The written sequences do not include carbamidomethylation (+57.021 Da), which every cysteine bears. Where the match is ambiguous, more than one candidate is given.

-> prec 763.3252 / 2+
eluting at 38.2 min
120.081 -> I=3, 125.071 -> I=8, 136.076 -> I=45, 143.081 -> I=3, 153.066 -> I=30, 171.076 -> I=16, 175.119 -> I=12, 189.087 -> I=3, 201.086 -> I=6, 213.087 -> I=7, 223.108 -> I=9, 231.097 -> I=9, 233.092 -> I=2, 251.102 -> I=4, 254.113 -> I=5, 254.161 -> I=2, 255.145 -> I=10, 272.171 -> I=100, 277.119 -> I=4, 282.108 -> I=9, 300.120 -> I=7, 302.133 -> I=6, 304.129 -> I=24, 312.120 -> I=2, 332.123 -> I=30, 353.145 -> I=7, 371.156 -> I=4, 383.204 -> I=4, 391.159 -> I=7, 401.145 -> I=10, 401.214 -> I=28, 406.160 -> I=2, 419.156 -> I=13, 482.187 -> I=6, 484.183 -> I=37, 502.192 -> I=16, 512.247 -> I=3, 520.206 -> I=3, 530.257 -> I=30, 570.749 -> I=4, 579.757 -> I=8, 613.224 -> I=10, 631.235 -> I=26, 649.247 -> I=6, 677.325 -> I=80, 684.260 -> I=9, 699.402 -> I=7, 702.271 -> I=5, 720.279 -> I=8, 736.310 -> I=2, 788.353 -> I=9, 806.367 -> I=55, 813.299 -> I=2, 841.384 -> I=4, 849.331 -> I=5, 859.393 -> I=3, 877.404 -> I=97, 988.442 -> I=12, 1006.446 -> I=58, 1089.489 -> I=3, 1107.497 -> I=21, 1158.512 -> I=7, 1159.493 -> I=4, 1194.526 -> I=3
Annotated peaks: y2+ (272.171), y7+ (877.404), y5+ (677.325), y8+ (1006.446), y6+ (806.367), imm Y (136.076), y4+ (530.257), b3+ (332.123), y3+ (401.214), b6-H2O+ (631.235), a3+ (304.129), y9+ (1107.497), internal ST-H2O (171.076), b5-H2O+ (502.192), b4+ (419.156), y1+ (175.119), y8-H2O+ (988.442), y2-NH3+ (255.145), b4-H2O+ (401.145), internal YS-CO (223.108), internal TE (231.097), y6-H2O+ (788.353), b7+ (720.279), a4+ (391.159), internal TE-H2O (213.087), internal TEA (302.133), internal EA (201.086), b6+ (649.247), b7-H2O+ (702.271), b8+ (849.331), internal YS (251.102), y3-H2O+ (383.204), internal EF (277.119), y10+ (1194.526), y4-H2O+ (512.247), y9-H2O+ (1089.489), b5+ (520.206), y7-H2O+ (859.393), imm F (120.081), internal ST (189.087), internal YS-H2O (233.092), internal EFE (406.160), y2-H2O+ (254.161)
First choice: [Gln->pyro-Glu]-QGYSTEAEFEEPR
How sure: firm, 99%
Elemental formula: C66H92N16O26
Calculated monoisotopic mass: 1524.6369 Da
Precursor error: -0.7 ppm
Source protein: Alpha-2-macroglobulin receptor-associated protein (LRPAP1, P30533)
Protein's organism: Homo sapiens
Observed mass: 1524.636 Da

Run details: The material is from Homo sapiens. The method of fragmentation was HCD.